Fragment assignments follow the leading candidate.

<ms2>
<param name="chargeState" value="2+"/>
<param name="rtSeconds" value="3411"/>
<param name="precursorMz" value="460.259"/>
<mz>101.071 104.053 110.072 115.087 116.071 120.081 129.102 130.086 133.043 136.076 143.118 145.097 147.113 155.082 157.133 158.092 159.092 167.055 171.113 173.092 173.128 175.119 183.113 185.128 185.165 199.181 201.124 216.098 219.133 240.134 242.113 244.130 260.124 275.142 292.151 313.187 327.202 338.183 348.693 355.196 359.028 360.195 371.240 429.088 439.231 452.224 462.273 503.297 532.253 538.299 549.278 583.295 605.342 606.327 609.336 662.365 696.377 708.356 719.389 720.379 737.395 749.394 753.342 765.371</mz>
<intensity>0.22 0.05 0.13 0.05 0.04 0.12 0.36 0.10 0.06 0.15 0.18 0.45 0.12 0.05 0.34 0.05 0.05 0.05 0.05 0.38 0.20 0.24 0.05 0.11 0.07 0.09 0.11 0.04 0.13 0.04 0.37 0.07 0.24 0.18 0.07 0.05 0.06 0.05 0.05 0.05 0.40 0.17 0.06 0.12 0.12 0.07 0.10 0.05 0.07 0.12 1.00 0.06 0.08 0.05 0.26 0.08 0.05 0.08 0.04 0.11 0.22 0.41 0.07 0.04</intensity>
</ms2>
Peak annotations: H immonium = 110.07 | y1-NH3 = 158.09 | y1 = 175.12 | b3-H2O = 240.13 | b6++ = 275.14 | a4 = 327.20 | b4 = 355.20 | y3 = 371.24 | b6 = 549.28 | y6 = 662.37
Suggested sequence: TGVPGHVPR
Estimated probability: 25%
Close rivals: TVGPGHVPR - 15%
The order of two neighbouring residues is in doubt.
Measured neutral mass: 918.503 Da

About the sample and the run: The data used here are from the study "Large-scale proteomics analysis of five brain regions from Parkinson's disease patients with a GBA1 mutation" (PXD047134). The sample comes from Homo sapiens. Protein digestion was performed with trypsin. Mass spectrometer: Q Exactive HF. Fragmentation method: HCD.